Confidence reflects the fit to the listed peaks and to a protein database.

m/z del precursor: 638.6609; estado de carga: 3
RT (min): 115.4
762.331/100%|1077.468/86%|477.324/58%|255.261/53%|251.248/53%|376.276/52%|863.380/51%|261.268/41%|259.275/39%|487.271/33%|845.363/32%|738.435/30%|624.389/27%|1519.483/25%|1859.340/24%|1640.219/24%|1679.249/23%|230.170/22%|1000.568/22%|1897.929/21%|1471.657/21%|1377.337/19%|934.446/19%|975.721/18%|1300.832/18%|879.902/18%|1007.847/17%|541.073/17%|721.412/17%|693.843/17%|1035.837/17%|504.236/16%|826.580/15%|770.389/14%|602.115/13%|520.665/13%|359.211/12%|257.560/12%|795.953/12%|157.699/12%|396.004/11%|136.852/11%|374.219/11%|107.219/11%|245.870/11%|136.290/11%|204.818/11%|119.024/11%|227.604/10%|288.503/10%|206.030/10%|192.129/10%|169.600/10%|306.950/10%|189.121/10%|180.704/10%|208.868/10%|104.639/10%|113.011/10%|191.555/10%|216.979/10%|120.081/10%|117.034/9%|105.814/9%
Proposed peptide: [TMT6plex]-EQC[Carbamidomethyl]DTVDVNFTK[TMT6plex] - 0.99
Elemental formula: C76[13C]8H134N18[15N]2O28S; Precursor mass error: +0.1 ppm; Explained intensity: 39%; Bonds covered: 9 of 11; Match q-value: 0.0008; Organism: Mytilus galloprovincialis; Order not fixed by the main ion series: C3-D4, V6-D7
Annotation: 120.081 [immonium F], 230.170 [intact tag], 359.211 [b1], 376.276 [y1], 477.324 [y2], 487.271 [b2], 624.389 [y3], 721.412 [y4-NH3], 738.435 [y4], 762.331 [b4], 845.363 [b5-H2O], 863.380 [b5], 1077.468 [b7]

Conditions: The analysed material came from Mytilus galloprovincialis. Sample conditions: run type: fraction series; material: gills; mixed conditions: control, solvent control (acetone) and TDCPP 10 µg/L at 7 and 28 days; extract: high pH reversed-phase peptide fraction; fraction: fraction 3. Proteins were cut into peptides with trypsin. Acquisition instrument: LTQ Orbitrap Elite.